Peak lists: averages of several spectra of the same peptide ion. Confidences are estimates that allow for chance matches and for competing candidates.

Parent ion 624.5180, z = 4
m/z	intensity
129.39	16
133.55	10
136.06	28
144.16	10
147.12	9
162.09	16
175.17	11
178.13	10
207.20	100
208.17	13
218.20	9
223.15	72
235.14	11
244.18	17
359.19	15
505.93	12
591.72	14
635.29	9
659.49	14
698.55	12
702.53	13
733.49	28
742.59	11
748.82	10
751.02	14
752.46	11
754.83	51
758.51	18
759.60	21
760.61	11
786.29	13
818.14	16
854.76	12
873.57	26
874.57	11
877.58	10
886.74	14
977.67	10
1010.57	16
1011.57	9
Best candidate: SFGWDM[Oxidation]HDSFMQHDVQELNR, probability 70%; SFGWDMHDSFM[Oxidation]QHDVQELNR, probability 20%; SFGW[Oxidation]DMHDSFMQHDVQELNR, probability 5%
The doubt is over which residue is modified.
Fragment annotation (top candidate): 175.17 [y1]; 207.20 [a2]; 235.14 [b2]; 505.93 [y8(2+)]; 635.29 [y10(2+) or y15(3+)]; 659.49 [y5]; 752.46 [y12(2+)]; 758.51 [y6]; 873.57 [y7]; 874.57 [y7 M+1]; 877.58 [b7]; 1010.57 [y8]; 1011.57 [y8 M+1]

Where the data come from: Organism of origin: Zea mays. Fragmentation | HCD. The fragment scans are low resolution (about ±0.5 m/z).